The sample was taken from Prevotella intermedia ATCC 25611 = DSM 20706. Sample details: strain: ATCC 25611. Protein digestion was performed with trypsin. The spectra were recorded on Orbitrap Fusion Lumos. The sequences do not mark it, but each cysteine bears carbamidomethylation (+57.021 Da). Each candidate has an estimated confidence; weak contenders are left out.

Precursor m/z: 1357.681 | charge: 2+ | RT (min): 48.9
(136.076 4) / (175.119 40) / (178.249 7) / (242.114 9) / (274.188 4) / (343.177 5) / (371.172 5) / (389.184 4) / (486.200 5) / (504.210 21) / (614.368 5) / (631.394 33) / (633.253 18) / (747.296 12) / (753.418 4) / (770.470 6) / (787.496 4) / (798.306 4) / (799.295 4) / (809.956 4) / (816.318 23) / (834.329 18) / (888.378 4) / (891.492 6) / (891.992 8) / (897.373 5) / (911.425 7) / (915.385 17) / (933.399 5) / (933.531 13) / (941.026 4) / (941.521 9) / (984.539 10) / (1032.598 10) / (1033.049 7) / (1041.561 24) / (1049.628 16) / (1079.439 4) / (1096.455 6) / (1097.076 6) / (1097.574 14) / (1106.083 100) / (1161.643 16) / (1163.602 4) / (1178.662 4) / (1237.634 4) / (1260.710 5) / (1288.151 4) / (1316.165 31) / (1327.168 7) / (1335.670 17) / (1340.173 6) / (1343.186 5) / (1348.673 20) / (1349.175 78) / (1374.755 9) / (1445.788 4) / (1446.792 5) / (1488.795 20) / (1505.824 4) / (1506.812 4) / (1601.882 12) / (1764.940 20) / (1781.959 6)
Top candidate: (+26)-GGTFDENSVYINNVEVYRPFLVR
Reliability: good
Next best: none found
PTMs: an acetaldehyde adduct on the N-terminus
Backbone bonds with an ion: 16 of 22
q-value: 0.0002
Residues the ladder does not order: G2-T3, N12-V14, V16-Y17, P19-L21
Peak identities: 136.08: imm. Y, 175.12: y1, 242.11: b3, 274.19: y2, 371.17: b4-H2O, 389.18: b4, 486.20: b5-H2O, 504.21: b5, 614.37: y5-NH3, 631.39: y5, 633.25: b6, 747.30: b7, 753.42: y12^2+, 770.47: y6-NH3, 787.50: y6, 809.96: y13^2+, 816.32: b8-H2O, 834.33: b8, 891.49: y14^2+, 891.99: y14^2+ iso1, 915.39: b9-H2O, 933.40: b9, 933.53: y7-NH3, 941.03: y15^2+, 941.52: y15^2+ iso1, 984.54: y16^2+, 1032.60: y8-NH3, 1033.05: y17-NH3^2+, 1041.56: y17^2+, 1049.63: y8, 1079.44: b10-NH3, 1096.46: b10, 1097.08: y18-H2O^2+, 1097.57: y18-NH3^2+, 1106.08: y18^2+, 1161.64: y9-NH3, 1163.60: y19^2+, 1178.66: y9, 1260.71: y10-NH3, 1316.17: y22^2+, 1348.67: prec-H2O^2+, 1349.18: prec-NH3^2+, 1374.76: y11-NH3, 1488.80: y12-NH3, 1505.82: y12, 1601.88: y13-NH3, 1764.94: y14-NH3, 1781.96: y14